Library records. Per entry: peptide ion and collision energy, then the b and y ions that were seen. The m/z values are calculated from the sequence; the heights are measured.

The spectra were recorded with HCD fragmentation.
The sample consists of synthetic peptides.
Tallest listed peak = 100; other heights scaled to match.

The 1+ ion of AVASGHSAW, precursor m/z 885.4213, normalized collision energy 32
500.225	40	y4
523.262	85	b6
557.247	13	y5
610.294	100	b7
644.279	29	y6
681.331	38	b8
715.316	28	y7

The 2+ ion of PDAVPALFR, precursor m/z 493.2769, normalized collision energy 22
175.119	2	y1
213.087	11	b2
284.124	27	b3
302.184	1	y5++
322.187	2	y2
383.193	46	b4
480.245	1	b5
506.309	1	y4
603.361	100	y5
702.430	7	y6
773.467	15	y7
888.494	8	y8

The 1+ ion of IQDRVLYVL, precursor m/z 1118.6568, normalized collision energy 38
242.150	59	b2
357.177	24	b3
513.278	55	b4
612.346	15	b5
725.430	21	b6
762.487	65	y6
877.514	19	y7
888.494	14	b7
1005.573	100	y8

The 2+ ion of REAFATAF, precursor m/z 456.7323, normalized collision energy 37
166.086	100	y1
237.123	14	y2
286.151	3	b2
357.188	14	b3
504.257	38	b4
575.294	32	b5
676.341	34	b6
747.378	13	b7

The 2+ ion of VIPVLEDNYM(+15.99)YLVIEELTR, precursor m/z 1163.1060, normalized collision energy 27
175.119	1	y1
213.160	3	b2
276.167	2	y2
310.213	11	b3
389.251	3	y3
409.281	6	b4
518.293	6	y4
522.365	3	b5
647.336	12	y5
651.408	2	b6
760.420	18	y6
766.435	1	b7
859.488	10	y7
880.477	1	b8
958.969	6	y15++
972.572	6	y8
1043.541	1	b9
1057.030	100	y17++
1113.572	3	y18++
1135.636	8	y9
1190.576	1	b10
1282.671	8	y10
1353.640	6	b11
1445.734	7	y11
1466.724	3	b12
1559.777	5	y12
1565.792	1	b13
1674.804	8	y13
1678.876	1	b14
1803.847	9	y14
1916.931	4	y15

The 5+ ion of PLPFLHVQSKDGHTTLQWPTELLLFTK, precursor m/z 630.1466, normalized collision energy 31
147.113	13	y1
211.144	100	b2
248.160	26	y2
308.197	2	b3
353.208	5	b6++
367.744	2	y6++
395.229	38	y3
455.265	2	b4
508.313	45	y4
531.316	49	y9++
553.626	2	b15+++
568.349	6	b5
591.321	9	b16+++
621.397	41	y5
634.007	24	b17+++
660.359	2	b12++
696.034	11	b18+++
728.385	5	b19+++
728.888	2	b13++
734.481	44	y6
829.936	5	b15++
863.524	44	y7
886.478	9	b16++
950.507	31	b17++
964.571	40	y8
979.527	4	y25+++
1061.624	46	y9

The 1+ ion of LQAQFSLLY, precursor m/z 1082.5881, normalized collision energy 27
182.081	4	y1
242.150	65	b2
295.165	20	y2
313.187	42	b3
408.249	4	y3
441.246	58	b4
588.314	64	b5
642.350	39	y5
675.346	54	b6
770.408	94	y6
788.430	100	b7
841.445	8	y7
901.514	58	b8

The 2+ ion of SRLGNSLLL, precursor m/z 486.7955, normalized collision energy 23
132.102	21	y1
244.140	1	b2
245.186	36	y2
308.164	4	b6++
357.224	1	b3
358.270	1	y3
364.706	20	b7++
414.246	1	b4
421.248	16	b8++
445.302	1	y4
528.289	3	b5
615.321	16	b6
728.405	100	b7
841.489	42	b8

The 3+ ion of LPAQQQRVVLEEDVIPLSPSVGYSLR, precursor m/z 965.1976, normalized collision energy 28
175.119	3	y1
211.144	10	b2
282.181	1	b3
439.740	3	y8++
461.267	3	b8++
483.256	3	y9++
510.801	5	b9++
538.298	1	y4
567.343	5	b10++
588.325	14	y11++
595.320	3	y5
631.864	7	b11++
644.867	3	y12++
666.357	1	b6
696.386	5	b12++
753.899	81	b13++
781.420	3	y7
803.433	23	b14++
822.458	1	b7
859.975	4	b15++
878.473	23	y8
908.502	2	b16++
921.526	3	b8
965.505	58	y9
1020.595	8	b9
1078.589	8	y10
1133.679	4	b10
1175.642	100	y11
1262.722	3	b11
1288.726	9	y12
1303.695	1	b24++
1387.794	1	y13
1391.764	1	b12
1506.791	6	b13
1605.859	5	b14
1718.944	8	b15

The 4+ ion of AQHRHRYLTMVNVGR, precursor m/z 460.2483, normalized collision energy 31
166.108	1	y3++
175.119	25	y1
200.103	2	b2
223.130	3	y4++
232.140	36	y2
331.209	33	y3
354.862	4	b8+++
388.544	16	b9+++
393.715	3	b6++
432.224	3	b10+++
445.250	100	y8++
445.252	100	y4
449.243	1	y11+++
475.247	3	b7++
493.263	3	b4
531.789	12	b8++
544.320	18	y5
546.963	1	y13+++
555.291	2	b14+++
582.313	72	b9++
589.650	2	y14+++
630.322	2	b5
647.833	100	b10++
675.361	2	y6
697.367	17	b11++
754.389	18	b12++

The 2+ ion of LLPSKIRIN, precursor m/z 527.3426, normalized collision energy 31
133.061	1	y1
227.175	7	b2
322.216	1	y5++
365.732	3	y6++
402.246	2	y3
414.259	100	y7++
461.316	1	b8++
470.801	6	y8++
515.330	6	y4
643.425	6	y5
730.457	12	y6
827.510	45	y7

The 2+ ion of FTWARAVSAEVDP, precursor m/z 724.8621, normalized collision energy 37
116.071	100	y1
231.098	47	y2
249.123	7	b2
435.203	3	b3
662.341	8	b5
716.346	7	y7
733.378	9	b6
832.446	10	b7
919.478	10	b8
990.516	17	b9
1119.558	73	b10
1218.627	7	b11
1333.654	32	b12